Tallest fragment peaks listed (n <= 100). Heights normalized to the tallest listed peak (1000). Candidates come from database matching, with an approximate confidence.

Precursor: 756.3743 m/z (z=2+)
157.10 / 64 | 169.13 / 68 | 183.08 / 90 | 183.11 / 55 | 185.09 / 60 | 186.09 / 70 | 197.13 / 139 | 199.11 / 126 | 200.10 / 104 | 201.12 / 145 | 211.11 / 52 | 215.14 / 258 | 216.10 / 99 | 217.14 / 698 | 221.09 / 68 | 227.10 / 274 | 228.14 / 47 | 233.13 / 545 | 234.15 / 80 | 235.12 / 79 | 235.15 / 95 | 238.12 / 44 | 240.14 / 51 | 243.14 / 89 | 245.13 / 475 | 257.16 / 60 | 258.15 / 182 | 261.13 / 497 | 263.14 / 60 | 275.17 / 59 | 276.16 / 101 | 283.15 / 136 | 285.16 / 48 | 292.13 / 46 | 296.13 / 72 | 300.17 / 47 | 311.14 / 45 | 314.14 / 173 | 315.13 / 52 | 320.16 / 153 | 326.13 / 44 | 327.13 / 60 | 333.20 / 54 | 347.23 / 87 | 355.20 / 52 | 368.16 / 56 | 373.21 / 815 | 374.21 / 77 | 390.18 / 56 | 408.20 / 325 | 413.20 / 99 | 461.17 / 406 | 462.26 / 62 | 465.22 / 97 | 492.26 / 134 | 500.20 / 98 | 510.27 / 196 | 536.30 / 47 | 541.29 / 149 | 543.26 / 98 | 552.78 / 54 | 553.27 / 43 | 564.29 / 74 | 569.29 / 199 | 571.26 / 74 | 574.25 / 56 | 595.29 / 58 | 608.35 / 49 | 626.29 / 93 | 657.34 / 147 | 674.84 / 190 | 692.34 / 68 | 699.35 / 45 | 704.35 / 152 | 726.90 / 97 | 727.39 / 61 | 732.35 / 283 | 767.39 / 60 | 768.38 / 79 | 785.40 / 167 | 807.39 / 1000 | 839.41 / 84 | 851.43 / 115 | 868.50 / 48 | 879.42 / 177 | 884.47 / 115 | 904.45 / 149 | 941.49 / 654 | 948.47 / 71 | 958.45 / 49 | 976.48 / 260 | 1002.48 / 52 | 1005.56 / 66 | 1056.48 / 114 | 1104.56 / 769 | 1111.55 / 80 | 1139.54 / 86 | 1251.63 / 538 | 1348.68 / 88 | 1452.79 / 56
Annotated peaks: 276.16 y2+, 373.21 y3+, 510.27 y4+, 657.34 y5+, 785.40 y6+, 884.47 y7+, 941.49 y8+, 1104.56 y9+, 552.78 y9++, 1251.63 y10+, 1348.68 y11+, 674.84 y11++, 261.13 b2+, 408.20 b3+, 571.26 b4+, 1002.48 b8+, 1139.54 b9+, 258.15 y2-H2O+, 355.20 y3-H2O+, 492.26 y4-H2O+, 767.39 y6-H2O+, 768.38 y6-NH3+, 390.18 b3-H2O+, 233.13 a2+, 543.26 a4+, 1111.55 a9+, 285.16 int. GVQ, 320.16 int. YGV, 368.16 int. FYG, 413.20 int. QFH, 465.22 int. PFYG, 564.29 int. PFYGV
Ranked matches: {"YPFYGVQFHPEK": "almost certain"}
Calculated mass: 1510.7245 Da | Mass error: +6.3 ppm | Explained intensity: 44% | Backbone bonds with an ion: 10 of 11 | Precursor neutral mass: 1510.734 Da

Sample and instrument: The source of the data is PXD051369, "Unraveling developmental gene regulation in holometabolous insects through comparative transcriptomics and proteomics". The sample was taken from Bombyx mori. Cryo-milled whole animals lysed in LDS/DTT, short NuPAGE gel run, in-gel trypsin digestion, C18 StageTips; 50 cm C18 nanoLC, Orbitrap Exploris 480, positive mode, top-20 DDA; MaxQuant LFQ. The sample: material: whole animal; time: egg, freshly laid (white); stage: egg. The peptides result from digestion with trypsin. Fragmentation was carried out by HCD, with Orbitrap Exploris 480 as the instrument.